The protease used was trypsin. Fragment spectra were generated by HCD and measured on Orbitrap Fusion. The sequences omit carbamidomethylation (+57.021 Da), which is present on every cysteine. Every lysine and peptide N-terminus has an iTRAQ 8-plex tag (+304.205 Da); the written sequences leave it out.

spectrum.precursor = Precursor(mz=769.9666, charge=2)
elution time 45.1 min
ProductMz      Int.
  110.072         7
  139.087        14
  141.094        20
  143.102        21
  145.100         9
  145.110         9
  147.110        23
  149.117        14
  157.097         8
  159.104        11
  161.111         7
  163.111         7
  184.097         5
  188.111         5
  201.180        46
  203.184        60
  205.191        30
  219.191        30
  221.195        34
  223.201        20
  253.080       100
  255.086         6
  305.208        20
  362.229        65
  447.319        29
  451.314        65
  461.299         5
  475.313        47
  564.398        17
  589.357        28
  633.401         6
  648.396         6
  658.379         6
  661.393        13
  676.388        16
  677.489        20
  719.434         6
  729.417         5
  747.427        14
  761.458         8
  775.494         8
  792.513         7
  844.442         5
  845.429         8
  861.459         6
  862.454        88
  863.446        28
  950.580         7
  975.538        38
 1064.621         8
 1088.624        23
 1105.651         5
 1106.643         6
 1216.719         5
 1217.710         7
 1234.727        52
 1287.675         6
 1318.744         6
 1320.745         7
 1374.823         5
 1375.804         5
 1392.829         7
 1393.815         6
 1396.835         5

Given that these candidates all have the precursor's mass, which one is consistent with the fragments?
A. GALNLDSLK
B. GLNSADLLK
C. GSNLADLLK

Answer: B, GLNSADLLK. b and y ions matched in the spectrum: 6 for A, 14 for B and 11 for C.

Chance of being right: 99%
What each peak is: {"362.229": "b_1", "447.319": "a_2", "451.314": "y_1", "475.313": "b_2", "564.398": "y_2", "589.357": "b_3", "648.396": "a_4", "658.379": "b_4-H2O", "676.388": "b_4", "677.489": "y_3", "719.434": "a_5", "729.417": "b_5-H2O", "747.427": "b_5", "761.458": "precursor-NH3(2+)", "775.494": "y_4-NH3", "792.513": "y_4", "844.442": "b_6-H2O", "845.429": "b_6-NH3", "862.454": "b_6", "950.580": "y_6", "975.538": "b_7", "1064.621": "y_7", "1088.624": "b_8"}